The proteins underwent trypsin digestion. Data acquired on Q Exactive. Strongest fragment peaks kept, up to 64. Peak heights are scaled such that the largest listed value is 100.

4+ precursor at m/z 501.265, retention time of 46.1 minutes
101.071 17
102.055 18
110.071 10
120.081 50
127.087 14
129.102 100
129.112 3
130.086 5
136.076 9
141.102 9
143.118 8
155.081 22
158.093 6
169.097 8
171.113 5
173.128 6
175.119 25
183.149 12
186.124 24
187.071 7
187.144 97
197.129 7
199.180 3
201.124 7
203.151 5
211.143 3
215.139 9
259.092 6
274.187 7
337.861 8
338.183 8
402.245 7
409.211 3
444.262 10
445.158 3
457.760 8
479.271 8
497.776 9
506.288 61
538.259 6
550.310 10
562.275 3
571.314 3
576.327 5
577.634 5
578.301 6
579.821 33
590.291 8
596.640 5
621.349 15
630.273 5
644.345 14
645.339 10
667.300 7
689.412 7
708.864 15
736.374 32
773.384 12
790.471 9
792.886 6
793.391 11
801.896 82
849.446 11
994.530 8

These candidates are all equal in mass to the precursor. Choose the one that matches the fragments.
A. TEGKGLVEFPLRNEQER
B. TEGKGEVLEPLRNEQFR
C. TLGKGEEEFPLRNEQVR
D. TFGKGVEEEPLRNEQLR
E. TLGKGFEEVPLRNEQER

C, sequence TLGKGEEEFPLRNEQVR. Match counts for b and y ions: 2 for A, 2 for B, 15 for C, 1 for D and 6 for E.

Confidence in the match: 99%
Annotated peaks:
mz,ion
175.119,y1
274.187,y2
402.245,y3
457.760,y7++
506.288,y8++
337.861,y8+++
579.821,y9++
644.345,y10++
708.864,y11++
773.384,y12++
801.896,y13++
577.634,y14+++
596.640,y15+++
215.139,b2
736.374,b13++
158.093,y1-NH3
497.776,y8-NH3++
571.314,y9-NH3++
792.886,y13-H2O++
197.129,b2-H2O
187.144,a2
143.118,internal-LG-CO
171.113,internal-LG
183.149,internal-PL-CO
186.124,internal-GK
187.071,internal-GE
211.143,internal-PL
259.092,internal-EE
445.158,internal-GEEE
101.071,imm. Q
102.055,imm. E
120.081,imm. F
129.112,imm. R
793.391,y13-H2O++ isotope